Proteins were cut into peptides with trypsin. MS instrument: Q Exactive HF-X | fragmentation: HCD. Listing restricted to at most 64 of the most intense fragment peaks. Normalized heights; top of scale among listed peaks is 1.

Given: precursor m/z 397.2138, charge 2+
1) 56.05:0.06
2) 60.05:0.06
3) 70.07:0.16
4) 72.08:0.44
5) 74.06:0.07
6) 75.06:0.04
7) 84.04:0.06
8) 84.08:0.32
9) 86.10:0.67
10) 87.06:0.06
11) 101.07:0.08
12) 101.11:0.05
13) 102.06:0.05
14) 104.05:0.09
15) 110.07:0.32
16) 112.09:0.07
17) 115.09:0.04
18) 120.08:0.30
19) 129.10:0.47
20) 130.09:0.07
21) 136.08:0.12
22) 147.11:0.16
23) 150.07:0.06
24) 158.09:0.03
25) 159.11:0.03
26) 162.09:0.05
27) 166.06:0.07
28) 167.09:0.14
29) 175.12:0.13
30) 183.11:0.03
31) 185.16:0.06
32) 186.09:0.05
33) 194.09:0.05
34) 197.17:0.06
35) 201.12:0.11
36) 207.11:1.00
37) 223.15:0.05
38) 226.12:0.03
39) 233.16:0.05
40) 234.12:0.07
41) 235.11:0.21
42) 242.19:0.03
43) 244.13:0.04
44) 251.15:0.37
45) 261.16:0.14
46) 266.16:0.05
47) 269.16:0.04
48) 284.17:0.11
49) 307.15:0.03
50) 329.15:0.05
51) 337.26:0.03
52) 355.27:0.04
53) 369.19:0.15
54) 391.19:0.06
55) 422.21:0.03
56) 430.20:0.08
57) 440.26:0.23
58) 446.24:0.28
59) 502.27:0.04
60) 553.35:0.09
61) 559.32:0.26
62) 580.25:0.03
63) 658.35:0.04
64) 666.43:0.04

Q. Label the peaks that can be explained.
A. y1 = 147.11, y2 = 261.16, y4 = 446.24, y5 = 559.32, b2 = 235.11, y1-H2O = 129.10, y1-NH3 = 130.09, y2-NH3 = 244.13, a1 = 60.05, a2 = 207.11, immonium Q-NH3 = 84.04, immonium K-NH3 = 84.08, immonium L/I = 86.10, immonium N = 87.06, immonium Q = 101.07, immonium K = 101.11, immonium F = 120.08

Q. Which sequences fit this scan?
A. SFIGQNK, probability 95%